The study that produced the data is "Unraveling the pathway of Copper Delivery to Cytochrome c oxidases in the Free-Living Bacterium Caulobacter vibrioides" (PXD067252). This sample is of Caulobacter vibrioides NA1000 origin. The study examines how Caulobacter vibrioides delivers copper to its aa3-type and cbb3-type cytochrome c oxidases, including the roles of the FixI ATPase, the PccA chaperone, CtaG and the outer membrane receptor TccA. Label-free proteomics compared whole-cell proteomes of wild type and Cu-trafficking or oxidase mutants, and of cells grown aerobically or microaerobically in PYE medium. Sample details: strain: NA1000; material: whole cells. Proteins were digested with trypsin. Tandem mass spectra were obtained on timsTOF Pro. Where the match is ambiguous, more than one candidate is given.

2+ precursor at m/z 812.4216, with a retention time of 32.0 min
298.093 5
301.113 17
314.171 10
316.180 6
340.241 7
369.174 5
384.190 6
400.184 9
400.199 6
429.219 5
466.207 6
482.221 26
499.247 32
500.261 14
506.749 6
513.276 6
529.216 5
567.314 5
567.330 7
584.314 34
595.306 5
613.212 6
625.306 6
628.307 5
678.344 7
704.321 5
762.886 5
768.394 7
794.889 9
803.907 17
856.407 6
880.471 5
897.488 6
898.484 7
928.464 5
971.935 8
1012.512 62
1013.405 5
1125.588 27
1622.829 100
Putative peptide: VVDNAIDEALAGHATK (99%)
Backbone bonds with an ion: 8 of 15 | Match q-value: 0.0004 | From protein: DNA gyrase subunit B (gyrB, B8GXQ0) | Location: 48-63 | Protein's organism: Caulobacter vibrioides | Measured neutral mass: 1622.829 Da | Cleavage: one end was not made by the enzyme | Stretches of unproven order: V2-D3, N4-A5, A9-L10, G12-K16
Annotated peaks: 301.113 is int DNA; 314.171 is b3; 400.184 is int VDNA; 482.221 is b5-NH3; 499.247 is b5; 506.749 is y10++; 513.276 is y5; 584.314 is y6; 595.306 is b6-NH3; 762.886 is y15++; 803.907 is precursor-NH3++; 856.407 is b8; 897.488 is y9; 898.484 is y9 isotope; 1012.512 is y10; 1125.588 is y11